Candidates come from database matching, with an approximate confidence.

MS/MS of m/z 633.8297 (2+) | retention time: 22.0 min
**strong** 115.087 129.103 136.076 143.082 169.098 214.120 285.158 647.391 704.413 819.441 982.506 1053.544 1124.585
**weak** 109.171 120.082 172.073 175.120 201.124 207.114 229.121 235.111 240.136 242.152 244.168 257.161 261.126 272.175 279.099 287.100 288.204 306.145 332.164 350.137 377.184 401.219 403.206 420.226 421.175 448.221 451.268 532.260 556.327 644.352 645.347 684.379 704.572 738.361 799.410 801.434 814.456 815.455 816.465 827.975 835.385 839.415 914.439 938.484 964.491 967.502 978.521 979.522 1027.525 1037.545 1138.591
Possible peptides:
- AAAAYDGPVYLR - 0.99
Calculated monoisotopic mass: 1265.6404 Da
Mass error: +3.5 ppm
Share of listed intensity explained: 76%
Backbone bonds with an ion: 9 of 11
Protein match: 1-deoxy-D-xylulose-5-phosphate synthase (DEACI_0480, A0A8S0X1R0)
Position in protein: 153-164
Precursor neutral mass: 1265.645 Da
Stretches of unproven order: P8-V9
Assignments: y1 = 175.120, y2 = 288.204, y3 = 451.268, y5 = 647.391, y6 = 704.413, y7 = 819.441, y8 = 982.506, y9 = 1053.544, y10 = 1124.585, b2 = 143.082, b3 = 214.120, b4 = 285.158, b5 = 448.221, y7-H2O = 801.434, y7-H2O(2+) = 401.219, y8-H2O = 964.491, a2 = 115.087, a4 = 257.161, a5 = 420.226, internal AY-CO = 207.114, internal AY = 235.111, internal YD = 279.099, internal AAY = 306.145, internal AYD = 350.137, internal AAAY = 377.184, internal AAYD = 421.175, imm Y = 136.076
Likely interfering peptide: KTVVTGVEMFR, charge 2, m/z 633.85; its peaks: y6 = 738.361, y7 = 839.415, y8 = 938.484, y9 = 1037.545

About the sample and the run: Sampled organism(s): Acididesulfobacillus acetoxydans. Experimental condition: strain: DSM 29876; material: cells; medium: anoxic basal medium with glycerol and yeast extract; time: mid-exponential phase; treatment: sulfate as electron acceptor (20 mM sulfate). Digest: trypsin. MS2 spectra: HCD, acquired on Orbitrap Exploris 480.